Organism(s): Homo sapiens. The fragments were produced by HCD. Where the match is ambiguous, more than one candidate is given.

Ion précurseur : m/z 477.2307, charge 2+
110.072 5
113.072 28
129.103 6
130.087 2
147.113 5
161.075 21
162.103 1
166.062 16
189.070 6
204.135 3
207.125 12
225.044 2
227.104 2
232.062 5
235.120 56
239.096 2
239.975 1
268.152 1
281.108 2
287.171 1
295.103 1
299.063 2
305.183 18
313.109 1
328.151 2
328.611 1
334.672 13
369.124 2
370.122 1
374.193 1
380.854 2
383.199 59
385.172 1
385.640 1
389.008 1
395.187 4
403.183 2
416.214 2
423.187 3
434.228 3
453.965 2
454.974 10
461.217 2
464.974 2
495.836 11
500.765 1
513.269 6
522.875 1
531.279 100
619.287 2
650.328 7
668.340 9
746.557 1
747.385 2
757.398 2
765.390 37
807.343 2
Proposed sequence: GMPHPETGK
Reliability: almost certain
Runners-up: nothing close
Modified residues: none
Error: +3.3 ppm
Backbone bonds with an ion: 7 of 8
Source protein: Bifunctional 3'-phosphoadenosine 5'-phosphosulfate synthase 1 (PAPSS1, O43252)
Protein positions: 526-534
Species: Homo sapiens
Observed mass: 952.447 Da
Order taken from the database: G1-M2
Ions assigned:
110.072 5 imm H
113.072 28 unassigned
129.103 6 y1-H2O
130.087 2 y1-NH3
147.113 5 y1
161.075 21 a2
162.103 1 unassigned
166.062 16 unassigned
189.070 6 b2
204.135 3 y2
207.125 12 internal-PH-CO
225.044 2 unassigned
227.104 2 internal-PE
232.062 5 unassigned
235.120 56 internal-PH
239.096 2 unassigned
239.975 1 unassigned
268.152 1 unassigned
281.108 2 unassigned
287.171 1 y3-H2O
295.103 1 unassigned
299.063 2 unassigned
305.183 18 y3
313.109 1 unassigned
328.151 2 internal-PET
328.611 1 unassigned
334.672 13 y6 2+
369.124 2 unassigned
370.122 1 unassigned
374.193 1 y7-H2O 2+
380.854 2 unassigned
383.199 59 y7 2+
385.172 1 internal-PETG
385.640 1 unassigned
389.008 1 unassigned
395.187 4 a4
403.183 2 unassigned
416.214 2 y4-H2O
423.187 3 b4
434.228 3 y4
453.965 2 unassigned
454.974 10 unassigned
461.217 2 internal-PHPE
464.974 2 unassigned
495.836 11 unassigned
500.765 1 unassigned
513.269 6 y5-H2O
522.875 1 unassigned
531.279 100 y5
619.287 2 internal-PHPETG
650.328 7 y6-H2O
668.340 9 y6
746.557 1 unassigned
747.385 2 y7-H2O
757.398 2 unassigned
765.390 37 y7
807.343 2 b8